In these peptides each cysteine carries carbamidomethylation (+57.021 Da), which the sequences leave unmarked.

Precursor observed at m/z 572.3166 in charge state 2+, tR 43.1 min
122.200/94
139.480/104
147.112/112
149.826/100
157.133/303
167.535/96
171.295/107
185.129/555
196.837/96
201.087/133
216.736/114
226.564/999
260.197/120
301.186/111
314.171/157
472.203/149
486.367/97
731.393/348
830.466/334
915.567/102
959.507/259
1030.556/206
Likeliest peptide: IAEVGGEVEIK [99%]
Mods: none; Chemical formula: C50H86N12O18; Mass error: +0.3 ppm; Share of listed intensity explained: 49%; Species: Fervidobacterium pennivorans; Residues the ladder does not order: I1-A2, G5-E9
Annotation: y1 (147.11) | a2 (157.13) | b2 (185.13) | int(AE) (201.09) | y2 (260.20) | b3 (314.17) | y7 (731.39) | y8 (830.47) | y9 (959.51)

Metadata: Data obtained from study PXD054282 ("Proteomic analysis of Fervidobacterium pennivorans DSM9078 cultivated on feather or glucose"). The specimen is from Fervidobacterium pennivorans DSM 9078. Conditions of this sample: strain: DSM 9078; genome: CP003260. Peptides were generated by digestion with trypsin. For these measurements the instrument was Orbitrap Exploris 480.